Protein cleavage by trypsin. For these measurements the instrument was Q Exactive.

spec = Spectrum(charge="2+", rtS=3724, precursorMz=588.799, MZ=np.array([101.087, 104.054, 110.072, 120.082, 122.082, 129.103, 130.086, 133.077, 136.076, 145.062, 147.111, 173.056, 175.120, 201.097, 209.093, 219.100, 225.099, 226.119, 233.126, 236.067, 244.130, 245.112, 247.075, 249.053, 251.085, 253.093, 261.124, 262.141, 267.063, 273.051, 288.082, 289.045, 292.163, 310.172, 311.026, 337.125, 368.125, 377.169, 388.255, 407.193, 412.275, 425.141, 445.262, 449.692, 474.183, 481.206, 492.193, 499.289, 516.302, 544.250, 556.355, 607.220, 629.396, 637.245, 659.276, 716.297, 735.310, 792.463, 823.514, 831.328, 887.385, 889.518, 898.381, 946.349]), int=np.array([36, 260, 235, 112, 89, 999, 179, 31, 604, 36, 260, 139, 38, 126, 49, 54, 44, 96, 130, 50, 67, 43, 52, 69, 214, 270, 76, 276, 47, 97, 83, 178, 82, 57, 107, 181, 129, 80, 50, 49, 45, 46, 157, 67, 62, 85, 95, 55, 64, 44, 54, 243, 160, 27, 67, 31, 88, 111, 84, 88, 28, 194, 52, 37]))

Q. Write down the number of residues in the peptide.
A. 11 residues long.

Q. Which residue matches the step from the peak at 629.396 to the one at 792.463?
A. For a gap of 163.067, the match is tyrosine (Y), with residue mass 163.063.

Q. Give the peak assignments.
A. y1 +K (147.11), y4 +GAL (388.26), y6 +IQ (629.40), y7 +Y (792.46), y8 +P (889.52), y8^2 (445.26), b2 +DG (173.06), b3 +D (288.08), y1-H2O (129.10), y1-NH3 (130.09), y5-NH3 (499.29), a2 (145.06), immonium Y (136.08)

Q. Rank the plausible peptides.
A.
- DGDPYIQGALK [99%]